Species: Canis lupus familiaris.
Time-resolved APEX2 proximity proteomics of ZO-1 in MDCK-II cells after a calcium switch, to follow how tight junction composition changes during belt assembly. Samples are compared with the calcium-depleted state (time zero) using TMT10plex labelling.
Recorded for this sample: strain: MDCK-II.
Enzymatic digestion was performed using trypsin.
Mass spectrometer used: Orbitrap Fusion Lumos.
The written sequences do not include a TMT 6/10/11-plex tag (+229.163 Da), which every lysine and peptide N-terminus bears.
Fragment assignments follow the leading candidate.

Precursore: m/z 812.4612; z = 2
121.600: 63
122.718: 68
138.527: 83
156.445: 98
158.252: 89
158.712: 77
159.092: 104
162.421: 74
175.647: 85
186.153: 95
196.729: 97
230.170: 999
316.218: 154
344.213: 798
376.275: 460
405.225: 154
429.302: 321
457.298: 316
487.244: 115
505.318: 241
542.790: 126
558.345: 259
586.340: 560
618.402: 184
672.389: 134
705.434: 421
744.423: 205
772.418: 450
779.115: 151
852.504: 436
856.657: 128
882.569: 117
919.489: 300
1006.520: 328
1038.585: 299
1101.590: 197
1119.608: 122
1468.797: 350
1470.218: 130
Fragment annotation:
376.275: y1 +K
505.318: y2 +E
618.402: y3 +I
705.434: y4 +S
852.504: y5 +F
1038.585: y6 +W
344.213: b1 +N
457.298: b2 +I
586.340: b3 +E
772.418: b4 +W
919.489: b5 +F
1006.520: b6 +S
1119.608: b7 +I
1101.590: b7-18
316.218: a1
429.302: a2
558.345: a3
744.423: a4
159.092: imm W
230.170: cleaved tag
Call: NIEWFSIEK
Est. probability: 0.99
PTMs: only the fixed ones; Formula: C71[13C]8H120N14[15N]2O20; Matched intensity: 76%; Cleavages seen: 8 of 8; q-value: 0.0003; Neutral mass: 1622.908 Da; Order not shown by the fragments: none